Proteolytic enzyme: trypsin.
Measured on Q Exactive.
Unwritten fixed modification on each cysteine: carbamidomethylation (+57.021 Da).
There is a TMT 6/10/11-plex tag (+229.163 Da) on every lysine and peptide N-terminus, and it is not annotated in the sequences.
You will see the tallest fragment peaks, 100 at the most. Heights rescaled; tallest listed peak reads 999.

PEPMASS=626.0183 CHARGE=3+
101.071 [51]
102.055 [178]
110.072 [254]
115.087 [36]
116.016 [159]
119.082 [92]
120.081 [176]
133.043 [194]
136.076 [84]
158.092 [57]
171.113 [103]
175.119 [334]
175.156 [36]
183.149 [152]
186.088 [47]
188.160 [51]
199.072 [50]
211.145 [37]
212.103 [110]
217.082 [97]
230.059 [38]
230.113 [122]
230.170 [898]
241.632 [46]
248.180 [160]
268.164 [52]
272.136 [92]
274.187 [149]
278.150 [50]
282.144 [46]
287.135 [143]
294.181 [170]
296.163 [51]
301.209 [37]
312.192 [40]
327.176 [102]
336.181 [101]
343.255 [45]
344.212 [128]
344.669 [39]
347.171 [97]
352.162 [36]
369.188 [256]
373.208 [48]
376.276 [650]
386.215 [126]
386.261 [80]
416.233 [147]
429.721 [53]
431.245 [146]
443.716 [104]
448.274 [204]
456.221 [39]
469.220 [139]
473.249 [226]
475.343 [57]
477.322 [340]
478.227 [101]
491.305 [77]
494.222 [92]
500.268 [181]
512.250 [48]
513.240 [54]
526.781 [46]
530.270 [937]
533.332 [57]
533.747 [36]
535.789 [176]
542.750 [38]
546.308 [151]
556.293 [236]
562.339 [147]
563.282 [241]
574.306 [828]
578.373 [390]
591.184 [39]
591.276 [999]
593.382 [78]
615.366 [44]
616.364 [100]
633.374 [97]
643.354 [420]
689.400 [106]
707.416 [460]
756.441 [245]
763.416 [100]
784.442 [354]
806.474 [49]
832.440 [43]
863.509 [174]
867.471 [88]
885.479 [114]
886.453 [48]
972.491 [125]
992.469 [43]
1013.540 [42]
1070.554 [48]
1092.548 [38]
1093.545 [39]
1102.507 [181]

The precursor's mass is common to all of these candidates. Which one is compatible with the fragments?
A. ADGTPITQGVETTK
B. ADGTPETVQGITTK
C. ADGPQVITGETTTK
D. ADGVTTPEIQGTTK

Answer: A, ADGTPITQGVETTK. Compare the matched b and y ions: 14 for A, 7 for B, 6 for C and 6 for D.

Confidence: 99%
Ions assigned: 101.071 -> imm. Q | 102.055 -> imm. E | 230.170 -> intact tag | 287.135 -> TQG internal | 294.181 -> TPI-H2O internal | 301.209 -> b(1) | 312.192 -> TPI internal | 376.276 -> y(1) | 416.233 -> b(2) | 473.249 -> b(3) | 477.322 -> y(2) | 546.308 -> a(4) | 556.293 -> b(4)-H2O | 574.306 -> b(4) | 578.373 -> y(3) | 643.354 -> y(10)-NH3^2+ | 689.400 -> y(4)-H2O | 707.416 -> y(4) | 756.441 -> a(6) | 784.442 -> b(6) | 806.474 -> y(5) | 863.509 -> y(6) | 867.471 -> b(7)-H2O | 885.479 -> b(7) | 1013.540 -> b(8) | 1070.554 -> b(9)